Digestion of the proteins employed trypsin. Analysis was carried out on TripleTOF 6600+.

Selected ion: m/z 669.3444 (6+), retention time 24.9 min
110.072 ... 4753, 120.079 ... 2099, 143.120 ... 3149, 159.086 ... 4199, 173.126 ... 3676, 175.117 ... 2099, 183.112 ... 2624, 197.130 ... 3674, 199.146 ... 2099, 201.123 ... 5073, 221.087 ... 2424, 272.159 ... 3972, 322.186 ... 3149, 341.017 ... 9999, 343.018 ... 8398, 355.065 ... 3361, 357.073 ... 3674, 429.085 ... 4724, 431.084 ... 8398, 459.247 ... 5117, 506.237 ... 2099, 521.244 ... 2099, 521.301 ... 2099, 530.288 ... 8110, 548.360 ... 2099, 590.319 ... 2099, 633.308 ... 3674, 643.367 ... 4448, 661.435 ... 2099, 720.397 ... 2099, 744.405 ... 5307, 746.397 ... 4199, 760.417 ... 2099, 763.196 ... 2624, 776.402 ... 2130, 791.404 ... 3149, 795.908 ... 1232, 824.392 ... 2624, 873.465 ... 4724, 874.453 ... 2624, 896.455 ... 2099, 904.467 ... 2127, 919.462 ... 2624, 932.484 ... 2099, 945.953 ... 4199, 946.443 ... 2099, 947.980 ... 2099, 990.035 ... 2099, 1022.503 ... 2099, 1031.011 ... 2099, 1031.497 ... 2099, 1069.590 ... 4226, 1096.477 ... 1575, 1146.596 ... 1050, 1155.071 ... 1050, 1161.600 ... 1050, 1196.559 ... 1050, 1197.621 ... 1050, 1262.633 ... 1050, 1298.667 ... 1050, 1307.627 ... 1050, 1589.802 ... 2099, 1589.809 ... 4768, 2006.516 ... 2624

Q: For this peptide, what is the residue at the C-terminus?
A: The residue is arginine (R).

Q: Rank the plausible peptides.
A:
- LSALSHHPVVWVATHDSIGLGEDGPTHQPVETLAHFR [near certain, 99%]

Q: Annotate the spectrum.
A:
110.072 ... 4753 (immonium H), 120.079 ... 2099 (immonium F), 143.120 ... 3149 (unknown), 159.086 ... 4199 (unknown), 173.126 ... 3676 (a2), 175.117 ... 2099 (y1), 183.112 ... 2624 (b2-H2O), 197.130 ... 3674 (int PV), 199.146 ... 2099 (unknown), 201.123 ... 5073 (b2), 221.087 ... 2424 (unknown), 272.159 ... 3972 (b3), 322.186 ... 3149 (y2), 341.017 ... 9999 (unknown), 343.018 ... 8398 (unknown), 355.065 ... 3361 (unknown), 357.073 ... 3674 (unknown), 429.085 ... 4724 (unknown), 431.084 ... 8398 (unknown), 459.247 ... 5117 (y3), 506.237 ... 2099 (unknown), 521.244 ... 2099 (unknown), 521.301 ... 2099 (b10++), 530.288 ... 8110 (y4), 548.360 ... 2099 (unknown), 590.319 ... 2099 (y10-H2O++), 633.308 ... 3674 (unknown), 643.367 ... 4448 (y5), 661.435 ... 2099 (unknown), 720.397 ... 2099 (unknown), 744.405 ... 5307 (y6), 746.397 ... 4199 (b7), 760.417 ... 2099 (unknown), 763.196 ... 2624 (unknown), 776.402 ... 2130 (unknown), 791.404 ... 3149 (unknown), 795.908 ... 1232 (unknown), 824.392 ... 2624 (unknown), 873.465 ... 4724 (y7), 874.453 ... 2624 (unknown), 896.455 ... 2099 (unknown), 904.467 ... 2127 (unknown), 919.462 ... 2624 (b17++), 932.484 ... 2099 (unknown), 945.953 ... 4199 (y17++), 946.443 ... 2099 (unknown), 947.980 ... 2099 (unknown), 990.035 ... 2099 (unknown), 1022.503 ... 2099 (y19-NH3++), 1031.011 ... 2099 (y19++), 1031.497 ... 2099 (unknown), 1069.590 ... 4226 (y9), 1096.477 ... 1575 (unknown), 1146.596 ... 1050 (unknown), 1155.071 ... 1050 (unknown), 1161.600 ... 1050 (unknown), 1196.559 ... 1050 (unknown), 1197.621 ... 1050 (y10), 1262.633 ... 1050 (unknown), 1298.667 ... 1050 (unknown), 1307.627 ... 1050 (y24++), 1589.802 ... 2099 (unknown), 1589.809 ... 4768 (y14), 2006.516 ... 2624 (unknown)

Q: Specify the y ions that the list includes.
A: y1, y2, y3, y4, y5, y6, y7, y9, y10, y14, y17, y19 and y24.

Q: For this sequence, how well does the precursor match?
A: Taking 669.3437 as the calculated m/z, the error equals +1.0 ppm.

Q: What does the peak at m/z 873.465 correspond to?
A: m/z 873.465 is identified as y7, representing the last 7 residues (ETLAHFR), charge 1+.